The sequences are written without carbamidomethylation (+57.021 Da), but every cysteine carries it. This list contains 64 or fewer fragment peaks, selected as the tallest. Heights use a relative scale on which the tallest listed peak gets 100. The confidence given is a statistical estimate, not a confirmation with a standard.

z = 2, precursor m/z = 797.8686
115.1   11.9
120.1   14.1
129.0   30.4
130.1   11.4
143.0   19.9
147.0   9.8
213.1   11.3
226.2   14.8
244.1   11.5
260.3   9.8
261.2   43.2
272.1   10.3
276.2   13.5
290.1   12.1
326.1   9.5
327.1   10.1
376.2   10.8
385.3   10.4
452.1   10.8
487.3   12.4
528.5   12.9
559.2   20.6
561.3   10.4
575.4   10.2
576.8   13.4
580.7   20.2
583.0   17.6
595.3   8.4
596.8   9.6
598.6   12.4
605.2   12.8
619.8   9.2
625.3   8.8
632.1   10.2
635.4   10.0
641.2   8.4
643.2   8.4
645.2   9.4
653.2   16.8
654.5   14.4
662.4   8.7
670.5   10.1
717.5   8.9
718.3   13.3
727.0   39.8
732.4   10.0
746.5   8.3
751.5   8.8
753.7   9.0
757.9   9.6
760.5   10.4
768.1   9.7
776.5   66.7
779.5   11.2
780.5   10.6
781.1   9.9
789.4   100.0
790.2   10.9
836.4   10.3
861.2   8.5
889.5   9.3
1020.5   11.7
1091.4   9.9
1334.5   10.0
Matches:
#1 [Carbamyl]-VFQGEREMAQDNK	probable
Mods: carbamylation on the N-terminus
Formula: C65H103N21O24S
Monoisotopic mass: 1593.7206 Da
Error: +1.3 ppm
Bond coverage: 9 of 12
Stretches of unproven order: Q3-R6
Fragment annotation: 115.1 -> a1, 120.1 -> imm. F, 129.0 -> y1-H2O, 143.0 -> b1, 147.0 -> y1, 244.1 -> y2-NH3, 261.2 -> y2, 272.1 -> b2-H2O, 290.1 -> b2, 376.2 -> y3, 575.4 -> y5, 727.0 -> y12 2+, 760.5 -> b6, 889.5 -> b7, 1020.5 -> b8, 1091.4 -> b9, 1334.5 -> b11

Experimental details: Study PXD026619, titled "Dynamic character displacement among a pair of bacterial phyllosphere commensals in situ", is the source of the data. The study covers Rhizobium sp. Leaf68 and Sphingomonas sp. Leaf257. Protein cleavage by trypsin. Mass spectrometer Orbitrap Fusion, fragmentation HCD. Fragment tolerance: 0.5 m/z.